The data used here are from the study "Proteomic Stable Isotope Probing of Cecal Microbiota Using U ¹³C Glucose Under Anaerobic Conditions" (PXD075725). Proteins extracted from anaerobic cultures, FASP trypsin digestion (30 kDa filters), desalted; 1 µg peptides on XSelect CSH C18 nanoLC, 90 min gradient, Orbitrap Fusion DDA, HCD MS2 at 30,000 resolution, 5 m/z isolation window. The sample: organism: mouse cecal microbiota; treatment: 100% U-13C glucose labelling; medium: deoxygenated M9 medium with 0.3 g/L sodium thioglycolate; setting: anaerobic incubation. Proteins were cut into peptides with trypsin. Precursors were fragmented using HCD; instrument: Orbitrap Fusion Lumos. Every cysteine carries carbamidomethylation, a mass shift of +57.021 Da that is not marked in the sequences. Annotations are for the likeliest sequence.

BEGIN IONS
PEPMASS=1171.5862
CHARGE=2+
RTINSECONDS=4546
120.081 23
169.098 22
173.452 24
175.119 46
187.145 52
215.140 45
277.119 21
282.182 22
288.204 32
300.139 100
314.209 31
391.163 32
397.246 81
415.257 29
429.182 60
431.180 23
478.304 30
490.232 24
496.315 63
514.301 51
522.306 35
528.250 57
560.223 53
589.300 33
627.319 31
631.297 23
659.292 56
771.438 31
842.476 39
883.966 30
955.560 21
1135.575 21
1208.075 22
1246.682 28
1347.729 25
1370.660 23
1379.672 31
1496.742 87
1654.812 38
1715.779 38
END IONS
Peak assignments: 175.119 y1 +R, 522.306 y4 +AIY, 1135.575 y10, 1496.742 y13 +PTY, 1654.812 y15 +GT, 589.300 b5, 120.081 imm(F)
Matches:
1. VVFDQVGTPTYAQDLADAIYR [0.90]
Elemental formula: C106H160N26O34 | Precursor error: -0.5 ppm | Matched intensity: 18% | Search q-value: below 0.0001 | Neutral mass: 2341.158 Da